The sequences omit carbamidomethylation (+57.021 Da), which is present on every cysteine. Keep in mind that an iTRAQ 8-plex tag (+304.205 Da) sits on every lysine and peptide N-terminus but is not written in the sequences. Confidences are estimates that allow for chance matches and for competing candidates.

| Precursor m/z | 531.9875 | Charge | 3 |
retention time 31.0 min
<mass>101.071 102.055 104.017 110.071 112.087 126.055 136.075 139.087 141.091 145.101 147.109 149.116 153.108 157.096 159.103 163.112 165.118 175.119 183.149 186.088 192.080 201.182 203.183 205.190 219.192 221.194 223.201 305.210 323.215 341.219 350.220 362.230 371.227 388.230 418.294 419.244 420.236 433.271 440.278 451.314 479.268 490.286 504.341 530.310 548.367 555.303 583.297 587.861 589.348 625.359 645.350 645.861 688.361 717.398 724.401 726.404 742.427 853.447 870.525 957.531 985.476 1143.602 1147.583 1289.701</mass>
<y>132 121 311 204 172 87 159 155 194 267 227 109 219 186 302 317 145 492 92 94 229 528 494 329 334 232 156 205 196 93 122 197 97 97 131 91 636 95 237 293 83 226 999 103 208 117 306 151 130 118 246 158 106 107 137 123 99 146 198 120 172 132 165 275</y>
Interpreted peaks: 451.314: y1 | 548.367: y2 | 323.215: y3 2+ | 587.861: y7 2+ | 420.236: b1 | 583.297: b2 | 555.303: a2 | 112.087: imm R-NH3 | 136.075: imm Y | 305.210: tag ion
Interpretation: DYPLRPPK (confidence 99%)
Cleavages seen: 5 of 7
Protein: Ubiquitin-conjugating enzyme E2 G1 (UBE2G1, A0A8C2RKY8)
Protein positions: 64-71
Organism: Capra hircus
Observed mass: 1592.941 Da

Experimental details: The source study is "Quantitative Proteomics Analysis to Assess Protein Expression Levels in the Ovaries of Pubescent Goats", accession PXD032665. Origin (species): Capra hircus. Sample details: strain: Anhui white goat; material: ovary; itraq mix: prepubertal and pubertal ovaries. Digestion of the proteins employed trypsin. Data acquired on Q Exactive HF.